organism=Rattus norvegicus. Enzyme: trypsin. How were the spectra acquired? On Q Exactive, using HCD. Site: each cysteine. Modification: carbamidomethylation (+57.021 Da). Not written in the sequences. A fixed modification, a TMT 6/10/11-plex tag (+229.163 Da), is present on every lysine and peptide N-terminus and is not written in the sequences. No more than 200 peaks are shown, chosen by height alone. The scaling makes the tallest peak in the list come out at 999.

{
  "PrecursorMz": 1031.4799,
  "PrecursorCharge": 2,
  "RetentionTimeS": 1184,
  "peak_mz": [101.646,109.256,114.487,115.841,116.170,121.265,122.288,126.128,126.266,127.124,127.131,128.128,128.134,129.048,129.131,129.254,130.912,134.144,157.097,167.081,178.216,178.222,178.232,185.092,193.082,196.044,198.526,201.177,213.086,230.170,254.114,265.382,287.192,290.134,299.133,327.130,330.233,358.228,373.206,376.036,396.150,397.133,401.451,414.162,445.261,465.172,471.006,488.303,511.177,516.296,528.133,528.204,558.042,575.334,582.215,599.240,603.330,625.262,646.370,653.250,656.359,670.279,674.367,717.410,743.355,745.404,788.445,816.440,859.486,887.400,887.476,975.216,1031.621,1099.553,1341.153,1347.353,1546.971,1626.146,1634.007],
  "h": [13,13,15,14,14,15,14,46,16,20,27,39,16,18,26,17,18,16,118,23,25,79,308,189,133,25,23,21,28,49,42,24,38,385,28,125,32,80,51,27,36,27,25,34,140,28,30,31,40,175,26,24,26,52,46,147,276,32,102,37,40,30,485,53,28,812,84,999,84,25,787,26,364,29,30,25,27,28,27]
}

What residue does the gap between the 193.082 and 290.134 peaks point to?
The gap equals 97.052 and corresponds to proline (P), which has a residue mass of 97.053.

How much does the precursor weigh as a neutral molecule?
By the relation M = (m/z − 1.00728) × 2, M is 2060.945 Da.

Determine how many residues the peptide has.
21 amino acid residues.

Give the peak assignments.
- y2, 193.082
- y3, 290.134
- b1, 287.192
- b2, 358.228
- b3, 445.261
- b4, 516.296
- b5, 603.330
- b6, 674.367
- b7, 745.404
- b8, 816.440
- b9, 887.476
- b11, 1099.553
- b6-18, 656.359
- a2, 330.233
- a4, 488.303
- a5, 575.334
- a6, 646.370
- a7, 717.410
- a8, 788.445
- a9, 859.486
- int. PS-28, 157.097
- int. PS-18, 167.081
- int. PS, 185.092
- int. PD, 213.086
- int. PDN, 327.130
- int. PDNS, 414.162
- int. PDNSN, 528.204
- int. PDNSNA, 599.240
- whole tag, 230.170
- tag reporter, 126.128
- tag reporter, 127.124
- tag reporter, 127.131
- tag reporter, 128.128
- tag reporter, 128.134
- tag reporter, 129.131

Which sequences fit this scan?
GASASAAAAPDNSNAASEPSS
Chance of being right: 99%
Runners-up: none found

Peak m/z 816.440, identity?
The ion b8 gives the peak at m/z 816.440; it corresponds to the first 8 residues (GASASAAA), charge 1+.

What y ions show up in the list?
y2 and y3.